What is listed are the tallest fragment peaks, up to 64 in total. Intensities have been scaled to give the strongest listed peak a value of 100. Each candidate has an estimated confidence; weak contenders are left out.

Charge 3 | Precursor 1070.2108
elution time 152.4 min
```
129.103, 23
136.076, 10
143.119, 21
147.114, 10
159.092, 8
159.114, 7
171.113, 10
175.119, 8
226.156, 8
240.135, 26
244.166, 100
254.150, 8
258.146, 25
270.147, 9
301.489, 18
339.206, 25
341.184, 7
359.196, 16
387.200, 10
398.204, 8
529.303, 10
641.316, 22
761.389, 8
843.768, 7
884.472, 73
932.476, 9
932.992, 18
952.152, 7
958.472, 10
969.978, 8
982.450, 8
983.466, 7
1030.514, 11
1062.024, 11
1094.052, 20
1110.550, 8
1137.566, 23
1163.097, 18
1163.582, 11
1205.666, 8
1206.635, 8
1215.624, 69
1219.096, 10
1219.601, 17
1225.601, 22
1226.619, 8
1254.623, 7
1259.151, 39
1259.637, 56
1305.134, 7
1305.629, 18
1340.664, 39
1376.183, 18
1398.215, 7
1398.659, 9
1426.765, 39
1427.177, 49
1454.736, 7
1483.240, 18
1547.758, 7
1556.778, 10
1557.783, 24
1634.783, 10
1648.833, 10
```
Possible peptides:
1. GISVTAYSPLGSPDRPWAKPEDPSLLDDPK [90%]
Elemental formula: C144H222N36O47; Calculated monoisotopic mass: 3207.6088 Da; Share of listed intensity explained: 56%; Bond coverage: 13 of 29; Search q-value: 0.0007; Protein: aldose reductase (AKR1B1, A0A8V0YJV4); Neutral mass: 3207.611 Da
Peak assignments:
  129.103 y1-H2O
  136.076 imm. Y
  143.119 a2
  147.114 y1
  159.092 imm. W
  171.113 b2
  226.156 y2-H2O
  240.135 b3-H2O
  244.166 y2
  258.146 b3
  339.206 b4-H2O
  341.184 y3-H2O
  359.196 y3
  529.303 b6
  641.316 int PSLLDD
  761.389 b8-H2O
  884.472 y8
  932.476 y16 2+
  1110.550 y20 2+
  1163.097 b22 2+
  1206.635 y22-H2O 2+
  1215.624 y22 2+
  1225.601 y11
  1259.151 y23 2+
  1340.664 y24 2+
  1376.183 y25 2+
  1483.240 b28 2+

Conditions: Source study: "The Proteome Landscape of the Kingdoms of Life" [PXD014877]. The proteins were cleaved with trypsin. MS/MS on Q Exactive, fragmentation by HCD.